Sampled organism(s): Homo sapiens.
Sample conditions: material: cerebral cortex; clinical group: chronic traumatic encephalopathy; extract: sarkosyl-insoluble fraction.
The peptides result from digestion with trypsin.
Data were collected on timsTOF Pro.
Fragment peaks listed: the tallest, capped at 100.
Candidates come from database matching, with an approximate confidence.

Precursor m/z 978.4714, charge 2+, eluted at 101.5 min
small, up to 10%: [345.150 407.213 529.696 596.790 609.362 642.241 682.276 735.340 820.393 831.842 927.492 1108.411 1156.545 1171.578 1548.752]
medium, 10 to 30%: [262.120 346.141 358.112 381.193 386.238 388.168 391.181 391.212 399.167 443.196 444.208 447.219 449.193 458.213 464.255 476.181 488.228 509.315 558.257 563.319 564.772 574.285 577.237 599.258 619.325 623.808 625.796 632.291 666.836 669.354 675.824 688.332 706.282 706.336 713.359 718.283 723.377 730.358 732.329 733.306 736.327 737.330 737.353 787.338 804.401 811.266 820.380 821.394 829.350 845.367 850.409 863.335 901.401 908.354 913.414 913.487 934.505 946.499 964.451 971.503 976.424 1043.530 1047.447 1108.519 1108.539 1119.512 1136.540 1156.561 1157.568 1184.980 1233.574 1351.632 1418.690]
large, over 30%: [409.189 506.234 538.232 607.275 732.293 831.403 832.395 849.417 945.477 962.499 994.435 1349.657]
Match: NFFEPTLLC[Propionamide]NVTQDML
Probability: 99%
Calculated mass: 1954.9169 Da
Error: +5.8 ppm
Explained intensity: 49%
Taxon: Homo sapiens
Order not shown by the fragments: N1-F2, P5-T6, Q13-L16
Peaks accounted for:
262.120  b2
381.193  a3
388.168  internal C[Propionamide]NV
391.181  b3-H2O
409.189  b3
444.208  internal VTQD
476.181  internal TQDM
506.234  y4
538.232  b4
607.275  y5
688.332  y6-H2O
706.336  y6
736.327  b6
820.393  y7
831.403  b7-H2O
832.395  b7-NH3
849.417  b7
934.505  a8
945.477  b8-NH3
962.499  b8
976.424  y8-H2O
994.435  y8
1119.512  b9-NH3
1136.540  b9
1233.574  b10-NH3
1349.657  b11
1418.690  y12